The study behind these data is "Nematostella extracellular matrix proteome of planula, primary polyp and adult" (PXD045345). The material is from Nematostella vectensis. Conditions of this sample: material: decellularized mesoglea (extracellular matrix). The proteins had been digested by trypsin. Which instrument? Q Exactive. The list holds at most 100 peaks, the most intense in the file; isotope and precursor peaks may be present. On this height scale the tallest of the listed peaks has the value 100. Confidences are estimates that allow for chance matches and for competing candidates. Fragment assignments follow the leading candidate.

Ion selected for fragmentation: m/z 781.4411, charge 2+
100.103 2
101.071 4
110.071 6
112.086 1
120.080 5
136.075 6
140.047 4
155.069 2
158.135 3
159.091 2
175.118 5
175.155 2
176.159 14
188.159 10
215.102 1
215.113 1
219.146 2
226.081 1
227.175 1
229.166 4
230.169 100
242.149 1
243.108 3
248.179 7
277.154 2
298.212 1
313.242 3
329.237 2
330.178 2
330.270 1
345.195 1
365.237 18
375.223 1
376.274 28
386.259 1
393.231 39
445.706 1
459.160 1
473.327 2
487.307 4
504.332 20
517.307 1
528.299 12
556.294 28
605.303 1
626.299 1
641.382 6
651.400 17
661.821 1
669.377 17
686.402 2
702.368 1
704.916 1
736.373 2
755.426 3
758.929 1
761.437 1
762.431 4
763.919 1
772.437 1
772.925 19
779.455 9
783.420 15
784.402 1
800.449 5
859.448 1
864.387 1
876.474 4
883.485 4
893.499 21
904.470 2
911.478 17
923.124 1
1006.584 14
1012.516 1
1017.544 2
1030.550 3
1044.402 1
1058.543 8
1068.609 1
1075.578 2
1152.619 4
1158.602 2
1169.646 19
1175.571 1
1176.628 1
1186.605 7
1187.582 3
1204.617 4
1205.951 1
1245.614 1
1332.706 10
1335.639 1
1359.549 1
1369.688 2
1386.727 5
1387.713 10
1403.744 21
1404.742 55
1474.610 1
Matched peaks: 376.274 is y1 +K[+229.1629], 504.332 is y2 +Q, 651.400 is y3 +F, 779.455 is y4 +Q, 893.499 is y5 +N, 1006.584 is y6 +L, 1169.646 is y7 +Y, 393.231 is b1 +[+229.1629]-Y, 556.294 is b2 +Y, 669.377 is b3 +L, 783.420 is b4 +N, 911.478 is b5 +Q, 1058.543 is b6 +F, 1186.605 is b7 +Q, 487.307 is y2-NH3, 762.431 is y4-NH3, 876.474 is y5-NH3, 1152.619 is y7-NH3, 365.237 is a1, 528.299 is a2, 641.382 is a3, 755.426 is a4, 883.485 is a5, 1030.550 is a6, 1158.602 is a7, 772.437 is precursor-H2O++, 772.925 is precursor-NH3++, 215.113 is internal NQ-CO, 243.108 is internal NQ, 277.154 is internal YL, 101.071 is imm. Q, 120.080 is imm. F, 136.075 is imm. Y, 230.169 is cleaved tag
Suggested sequence: [+229.1629]-YYLNQFQK[+229.1629]
Confidence in the match: almost certain
Lower-ranked matches: none in contention
Modified residues: a TMT 6/10/11-plex tag on the N-terminus and a TMT 6/10/11-plex tag on K8
Calculated monoisotopic mass: 1560.8706 Da
Precursor error: -1.9 ppm
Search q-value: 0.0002
Species: Nematostella vectensis
Observed mass: 1560.868 Da